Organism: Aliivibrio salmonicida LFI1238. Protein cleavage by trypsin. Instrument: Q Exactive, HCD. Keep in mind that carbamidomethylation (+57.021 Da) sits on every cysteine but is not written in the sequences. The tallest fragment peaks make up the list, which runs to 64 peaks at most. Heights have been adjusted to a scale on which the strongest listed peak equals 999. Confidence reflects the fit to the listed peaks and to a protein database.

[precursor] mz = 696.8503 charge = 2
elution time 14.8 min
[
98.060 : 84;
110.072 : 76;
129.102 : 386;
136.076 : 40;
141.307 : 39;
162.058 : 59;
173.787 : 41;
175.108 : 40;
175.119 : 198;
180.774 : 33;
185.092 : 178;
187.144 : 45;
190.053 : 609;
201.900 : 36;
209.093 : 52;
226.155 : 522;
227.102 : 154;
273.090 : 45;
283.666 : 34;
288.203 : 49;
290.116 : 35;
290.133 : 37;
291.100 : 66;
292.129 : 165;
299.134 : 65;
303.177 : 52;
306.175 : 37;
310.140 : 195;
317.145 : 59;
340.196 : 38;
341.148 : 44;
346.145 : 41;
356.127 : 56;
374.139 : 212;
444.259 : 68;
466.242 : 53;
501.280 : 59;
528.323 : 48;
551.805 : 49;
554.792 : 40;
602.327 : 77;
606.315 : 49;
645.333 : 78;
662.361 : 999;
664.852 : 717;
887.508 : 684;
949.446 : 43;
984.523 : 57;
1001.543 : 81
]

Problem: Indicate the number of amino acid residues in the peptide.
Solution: Peptide length = 11 residues.

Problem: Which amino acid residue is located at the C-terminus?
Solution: R, arginine.

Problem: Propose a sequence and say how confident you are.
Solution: [Acetyl]-M[Oxidation]TTNPKPVYQR 99%

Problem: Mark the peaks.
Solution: 136.076 = immonium Y, 162.058 = a1, 175.119 = y1, 190.053 = b1, 226.155 = PK internal, 227.102 = b2-CH4SO, 273.090 = b2-H2O, 291.100 = b2, 292.129 = YQ internal, 299.134 = TTN-H2O internal, 303.177 = y2, 317.145 = TTN internal, 340.196 = NPK internal, 374.139 = b3-H2O, 444.259 = y7^2+, 466.242 = y3, 501.280 = y8^2+, 551.805 = y9^2+, 602.327 = y10^2+, 645.333 = y5-NH3, 662.361 = y5, 664.852 = precursor-CH4SO^2+, 887.508 = y7, 984.523 = y8-NH3, 1001.543 = y8

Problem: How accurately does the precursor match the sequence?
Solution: With a calculated m/z of 696.8506, the error comes to -0.5 ppm.